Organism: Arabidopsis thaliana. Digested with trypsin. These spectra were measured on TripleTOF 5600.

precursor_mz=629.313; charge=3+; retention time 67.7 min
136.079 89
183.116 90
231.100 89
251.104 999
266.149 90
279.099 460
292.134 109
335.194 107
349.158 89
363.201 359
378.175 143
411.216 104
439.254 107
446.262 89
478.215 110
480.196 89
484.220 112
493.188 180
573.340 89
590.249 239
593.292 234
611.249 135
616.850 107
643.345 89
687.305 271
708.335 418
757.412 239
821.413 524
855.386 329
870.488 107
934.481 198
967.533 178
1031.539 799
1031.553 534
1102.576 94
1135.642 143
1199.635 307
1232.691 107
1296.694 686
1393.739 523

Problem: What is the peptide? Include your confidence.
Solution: DYVDPPPAPLLDM[+15.9949]GELK - 99%

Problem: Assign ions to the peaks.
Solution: {"a2": 251.104, "int. PPA": 266.149, "b2": 279.099, "int. PPPA": 363.201, "int. PLLD": 439.254, "y4": 446.262, "b4": 493.188, "int. PPPAPL": 573.340, "b5": 590.249, "y5": 593.292, "b6": 687.305, "y6": 708.335, "y7-64": 757.412, "y7": 821.413, "b8": 855.386, "y8-64": 870.488, "y8": 934.481, "y9": 1031.539, "y10": 1102.576, "y11-64": 1135.642, "y11": 1199.635, "y12-64": 1232.691, "y12": 1296.694, "y13": 1393.739}

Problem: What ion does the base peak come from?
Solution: The m/z 251.104 peak is a2, meaning the first 2 residues (DY), charge 1+, minus CO.